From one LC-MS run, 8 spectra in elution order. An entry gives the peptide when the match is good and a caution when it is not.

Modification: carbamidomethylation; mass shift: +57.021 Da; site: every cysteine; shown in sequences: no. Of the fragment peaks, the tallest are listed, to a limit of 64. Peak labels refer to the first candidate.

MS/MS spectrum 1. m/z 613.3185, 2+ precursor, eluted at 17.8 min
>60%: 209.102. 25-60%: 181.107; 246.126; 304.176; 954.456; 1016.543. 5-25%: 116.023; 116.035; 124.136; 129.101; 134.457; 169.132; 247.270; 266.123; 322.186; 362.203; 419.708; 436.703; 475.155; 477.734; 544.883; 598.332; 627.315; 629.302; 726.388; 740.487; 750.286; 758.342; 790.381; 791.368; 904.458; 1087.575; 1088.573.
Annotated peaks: y(1)-H2O (129.101), a(2) (181.107), b(2) (209.102), internal-HQ (266.123), b(3)-H2O (304.176), b(3) (322.186), y(3) (362.203), b(5) (598.332), y(5) (627.315), y(6) (790.381), y(8) (1016.543), y(9) (1087.575), y(9) M+1 (1088.573)
Likeliest peptide: HAILYHQSQK as its M+1 isotope
Assignment confidence: weak
Other candidates: HAILYHQ[Deamidated]SQK (very weak)
The extra dalton could be deamidation or an isotope peak.

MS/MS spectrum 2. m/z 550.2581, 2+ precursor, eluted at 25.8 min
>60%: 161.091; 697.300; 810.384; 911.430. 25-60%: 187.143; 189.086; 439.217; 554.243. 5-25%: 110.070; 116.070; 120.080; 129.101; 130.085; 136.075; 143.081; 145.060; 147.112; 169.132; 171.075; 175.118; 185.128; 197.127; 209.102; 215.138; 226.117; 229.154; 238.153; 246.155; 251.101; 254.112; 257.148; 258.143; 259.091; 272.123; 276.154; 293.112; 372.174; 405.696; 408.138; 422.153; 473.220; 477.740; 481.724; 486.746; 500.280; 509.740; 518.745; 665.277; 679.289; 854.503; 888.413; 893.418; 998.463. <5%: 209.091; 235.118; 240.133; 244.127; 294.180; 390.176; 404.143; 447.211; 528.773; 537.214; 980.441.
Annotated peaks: y(1)-H2O (129.101), y(1)-NH3 (130.085), imm Y (136.075), y(1) (147.112), a(2) (161.091), b(2)-H2O (171.075), internal-TL-CO (187.143), b(2) (189.086), internal-TL-H2O (197.127), internal-TL (215.138), internal-LE[Methyl]-CO (229.154), internal-LE[Methyl] (257.148), y(2)-H2O (258.143), internal-E[Methyl]D (259.091), b(3)-H2O (272.123), y(2) (276.154), internal-YE (293.112), internal-LE[Methyl]D (372.174), internal-E[Methyl]DY-H2O (404.143), y(6)++ (405.696), internal-DYE (408.138), internal-E[Methyl]DY (422.153), y(3) (439.217), y(7)-H2O++ (447.211), internal-TLE[Methyl]D (473.220), y(4)-NH3 (537.214), y(4) (554.243), y(5)-H2O (679.289), y(5) (697.300), y(6) (810.384), y(7)-H2O (893.418), y(7) (911.430), y(8) (998.463)
Likeliest peptide: TSTLE[Methyl]DYEK
Assignment confidence: strong
Other candidates: none
Molecular formula: C47H74N10O20 | Precursor error: -5.8 ppm | Cleavages seen: 8 of 8 | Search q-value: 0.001

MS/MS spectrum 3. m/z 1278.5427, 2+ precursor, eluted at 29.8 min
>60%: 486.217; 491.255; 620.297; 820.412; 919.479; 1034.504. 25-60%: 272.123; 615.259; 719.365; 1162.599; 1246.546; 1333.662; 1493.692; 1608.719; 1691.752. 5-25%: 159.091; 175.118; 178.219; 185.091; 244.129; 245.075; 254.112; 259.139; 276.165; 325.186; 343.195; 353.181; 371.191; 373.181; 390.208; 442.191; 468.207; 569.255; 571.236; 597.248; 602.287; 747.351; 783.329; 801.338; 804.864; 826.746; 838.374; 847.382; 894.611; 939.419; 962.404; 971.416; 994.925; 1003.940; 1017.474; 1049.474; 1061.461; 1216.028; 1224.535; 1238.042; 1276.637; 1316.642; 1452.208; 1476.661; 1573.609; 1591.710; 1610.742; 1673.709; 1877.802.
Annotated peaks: imm W (159.091), y(1) (175.118), b(2) (185.091), a(3) (244.129), internal-DE (245.075), b(3)-H2O (254.112), y(2)-NH3 (259.139), b(3) (272.123), y(2) (276.165), a(4) (343.195), b(4)-H2O (353.181), b(4) (371.191), y(3)-NH3 (373.181), y(3) (390.208), b(5)-H2O (468.207), b(5) (486.217), y(4) (491.255), b(6)-H2O (597.248), y(5)-H2O (602.287), b(6) (615.259), y(5) (620.297), y(6) (719.365), y(13)++ (747.351), b(7)-H2O (783.329), b(7) (801.338), y(14)++ (804.864), y(7) (820.412), y(8) (919.479), y(16)-CH4SO++ (939.419), y(16)++ (971.416), y(9)-NH3 (1017.474), y(9) (1034.504), y(10) (1162.599), parent-CH4SO++ (1246.546), y(11) (1276.637), y(12)-NH3 (1316.642), y(12) (1333.662), y(13)-NH3 (1476.661), y(13) (1493.692), b(14)-CH4SO (1573.609), y(14) (1608.719), y(15)-CH4SO (1691.752)
Likeliest peptide: [Delta:H(2)C(2)]-TGSVDEWM[Oxidation]DCGNKDVTVETNTR
Assignment confidence: strong
Other candidates: none
Precursor error: -7.7 ppm | Cleavages seen: 20 of 21 | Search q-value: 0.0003

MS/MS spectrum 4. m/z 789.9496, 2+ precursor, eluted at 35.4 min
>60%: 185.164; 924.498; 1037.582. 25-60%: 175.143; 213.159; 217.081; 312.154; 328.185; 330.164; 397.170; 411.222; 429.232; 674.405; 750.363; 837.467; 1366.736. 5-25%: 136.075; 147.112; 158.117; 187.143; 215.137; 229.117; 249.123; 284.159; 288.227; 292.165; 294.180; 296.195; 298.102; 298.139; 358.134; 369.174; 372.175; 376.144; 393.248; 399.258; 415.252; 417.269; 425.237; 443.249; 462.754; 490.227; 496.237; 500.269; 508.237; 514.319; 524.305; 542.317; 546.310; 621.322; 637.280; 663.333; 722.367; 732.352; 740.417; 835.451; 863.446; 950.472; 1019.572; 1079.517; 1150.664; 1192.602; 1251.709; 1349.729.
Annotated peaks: nothing assigned
Likeliest peptide: unassigned

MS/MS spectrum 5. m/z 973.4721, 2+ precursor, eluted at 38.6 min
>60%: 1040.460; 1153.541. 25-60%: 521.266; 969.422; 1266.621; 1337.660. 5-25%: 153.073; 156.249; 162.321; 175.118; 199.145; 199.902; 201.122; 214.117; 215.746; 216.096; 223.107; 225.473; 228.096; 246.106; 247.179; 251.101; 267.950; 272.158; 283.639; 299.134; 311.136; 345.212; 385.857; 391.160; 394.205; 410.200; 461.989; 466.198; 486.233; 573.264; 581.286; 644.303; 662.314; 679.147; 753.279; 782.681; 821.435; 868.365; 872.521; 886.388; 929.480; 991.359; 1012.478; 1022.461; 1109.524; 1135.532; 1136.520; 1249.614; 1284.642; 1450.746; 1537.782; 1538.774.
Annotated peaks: y(1) (175.118), internal-SL (201.122), internal-SY-CO (223.107), b(3)-H2O (228.096), b(3) (246.106), internal-SY (251.101), internal-SLA (272.158), b(4)-H2O (391.160), y(5) (521.266), b(7)-H2O (662.314), y(8)-H2O (868.365), y(8) (886.388), y(9) (969.422), y(10) (1040.460), y(11)-H2O (1135.532), y(11)-NH3 (1136.520), y(11) (1153.541), y(12) (1266.621), y(13) (1337.660), y(14) (1450.746), y(15) (1537.782), y(15) M+1 (1538.774)
Likeliest peptide: TGSYSLAILAT[Dehydrated]YSDGSTTR
Assignment confidence: weak
Other candidates: TGSYSLAILATYSD[Dehydrated]GSTTR (very weak); TGSYSLAILATYS[Dehydrated]DGSTTR (very weak)
The site of the modification is ambiguous.

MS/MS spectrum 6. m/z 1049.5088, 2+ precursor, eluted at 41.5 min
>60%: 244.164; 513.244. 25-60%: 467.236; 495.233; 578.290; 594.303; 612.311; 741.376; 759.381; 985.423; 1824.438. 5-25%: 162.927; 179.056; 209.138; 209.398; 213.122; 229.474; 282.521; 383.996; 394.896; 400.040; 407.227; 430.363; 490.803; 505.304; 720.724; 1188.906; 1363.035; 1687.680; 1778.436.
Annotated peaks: b(2) (213.122), y(2) (244.164), y(3) (407.227), b(4)-H2O (495.233), b(4) (513.244), y(5) (578.290), b(5)-H2O (594.303), b(5) (612.311), b(6) (759.381)
Likeliest peptide: [Acetyl]-LGYHVFIADIYGEGNYPK
Assignment confidence: weak
Other candidates: none

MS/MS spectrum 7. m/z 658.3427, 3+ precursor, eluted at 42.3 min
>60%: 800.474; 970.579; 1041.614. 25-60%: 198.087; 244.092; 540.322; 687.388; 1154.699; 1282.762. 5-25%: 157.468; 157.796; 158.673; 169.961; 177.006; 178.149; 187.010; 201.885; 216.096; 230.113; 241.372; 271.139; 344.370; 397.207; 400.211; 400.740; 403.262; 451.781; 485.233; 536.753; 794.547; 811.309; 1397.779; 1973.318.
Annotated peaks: b(3)-H2O (198.087), b(3) (216.096), internal-TQ (230.113), internal-QD (244.092), y(6)++ (400.740), y(3) (403.262), internal-QDQL (485.233), y(4) (540.322), y(5) (687.388), y(6) (800.474), y(8) (970.579), y(9) (1041.614), y(10) (1154.699), y(11) (1282.762), y(12) (1397.779)
Likeliest peptide: ASGMTQDQLAGILFHSLR[Dimethyl]
Assignment confidence: strong
Other candidates: none
Molecular formula: C86H141N25O26S | Precursor error: -7.0 ppm | Cleavages seen: 10 of 17 | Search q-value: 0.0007

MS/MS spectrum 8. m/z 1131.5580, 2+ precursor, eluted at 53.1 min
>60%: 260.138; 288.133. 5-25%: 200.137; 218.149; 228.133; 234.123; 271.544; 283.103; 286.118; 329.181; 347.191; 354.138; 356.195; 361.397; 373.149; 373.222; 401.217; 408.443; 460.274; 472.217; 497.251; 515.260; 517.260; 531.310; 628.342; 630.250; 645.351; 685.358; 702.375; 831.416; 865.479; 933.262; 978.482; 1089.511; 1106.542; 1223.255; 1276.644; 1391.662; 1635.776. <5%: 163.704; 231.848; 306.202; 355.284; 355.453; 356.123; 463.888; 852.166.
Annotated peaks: y(2)-H2O (200.137), y(2) (218.149), internal-IN (228.133), a(2) (260.138), b(2) (288.133), y(3)-H2O (329.181), y(3) (347.191), a(3) (373.222), b(3) (401.217), y(4) (460.274), internal-LGWD (472.217), b(4)-H2O (497.251), b(4) (515.260), y(5) (531.310), b(5) (628.342), y(6) (645.351), b(6) (685.358), y(7) (702.375), y(8) (831.416), y(9) (978.482), y(10)-NH3 (1089.511), y(10) (1106.542), y(12) (1276.644), y(13) (1391.662)
Likeliest peptide: [Delta:H(2)C(2)]-NFINLGWDGIQFEGNALEAK
Assignment confidence: strong
Other candidates: none
Precursor error: -4.5 ppm | Cleavages seen: 16 of 19 | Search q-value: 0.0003

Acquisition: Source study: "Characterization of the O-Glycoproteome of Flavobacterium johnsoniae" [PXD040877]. Organism of origin: Flavobacterium johnsoniae UW101. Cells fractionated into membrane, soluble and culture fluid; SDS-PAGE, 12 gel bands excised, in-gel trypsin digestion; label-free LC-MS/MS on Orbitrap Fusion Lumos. Sample details: strain: UW101; material: soluble fraction; extract: SDS-PAGE gel bands, trypsin digest. Protease for the digest: trypsin. For these measurements the instrument was Orbitrap Fusion Lumos.